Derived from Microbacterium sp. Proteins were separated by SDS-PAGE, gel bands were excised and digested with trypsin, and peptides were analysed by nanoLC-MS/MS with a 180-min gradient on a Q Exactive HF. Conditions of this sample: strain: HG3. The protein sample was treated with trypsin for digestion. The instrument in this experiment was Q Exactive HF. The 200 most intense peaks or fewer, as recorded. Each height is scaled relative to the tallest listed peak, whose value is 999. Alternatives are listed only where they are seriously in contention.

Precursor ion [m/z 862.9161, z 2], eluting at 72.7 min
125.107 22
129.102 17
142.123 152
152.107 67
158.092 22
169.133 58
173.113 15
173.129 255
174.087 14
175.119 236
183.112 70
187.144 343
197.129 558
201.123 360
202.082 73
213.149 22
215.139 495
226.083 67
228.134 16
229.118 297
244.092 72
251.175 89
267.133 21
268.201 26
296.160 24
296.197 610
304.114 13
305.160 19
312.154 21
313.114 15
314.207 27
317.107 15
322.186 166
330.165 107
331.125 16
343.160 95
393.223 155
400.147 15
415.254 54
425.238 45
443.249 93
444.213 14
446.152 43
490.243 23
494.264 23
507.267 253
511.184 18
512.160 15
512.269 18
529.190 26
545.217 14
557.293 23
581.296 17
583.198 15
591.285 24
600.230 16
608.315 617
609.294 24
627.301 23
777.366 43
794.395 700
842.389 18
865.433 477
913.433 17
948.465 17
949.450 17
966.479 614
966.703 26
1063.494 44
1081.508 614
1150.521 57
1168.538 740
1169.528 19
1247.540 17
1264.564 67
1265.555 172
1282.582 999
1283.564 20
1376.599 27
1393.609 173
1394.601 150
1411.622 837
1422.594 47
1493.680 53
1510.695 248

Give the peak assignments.
ion	m/z
y1 +R	175.119
y2 +F	322.186
y3 +A	393.223
y4 +N	507.267
y5 +T	608.315
y6 +W	794.395
y7 +A	865.433
y8 +T	966.479
y9 +D	1081.508
y10 +S	1168.538
y11 +N	1282.582
y12 +E	1411.622
y13 +V	1510.695
b2 +LT	215.139
b3 +V	314.207
b4 +E	443.249
b5 +N	557.293
y1-17	158.092
y2-17	305.160
y4-17	490.243
y5-17	591.285
y6-17	777.366
y8-18	948.465
y8-17	949.450
y9-18	1063.494
y10-18	1150.521
y11-18	1264.564
y11-17	1265.555
y12-18	1393.609
b2-18	197.129
b3-18	296.197
b4-18	425.238
b6-17	627.301
b8-18	842.389
b9-18	913.433
a2	187.144
a4	415.254
int TV-28	173.129
int NS-28	174.087
int TV-18	183.112
int TV	201.123
int NS	202.082
int EN-18	226.083
int VE	229.118
int EN	244.092
int SDT	304.114
int TVE-18	312.154
int ENS-18	313.114
int NSD	317.107
int TVE	330.165
int ENS	331.125
int VEN	343.160
int ENSD	446.152
y12-18 isotope	1394.601

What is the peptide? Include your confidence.
LTVENSDTAWTNAFR (secure, 99%)

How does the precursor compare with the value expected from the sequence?
That is an error of +0.6 ppm, since the calculated m/z is 862.9156.

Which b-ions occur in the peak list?
b2, b3, b4 and b5.

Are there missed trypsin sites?
Zero missed sites.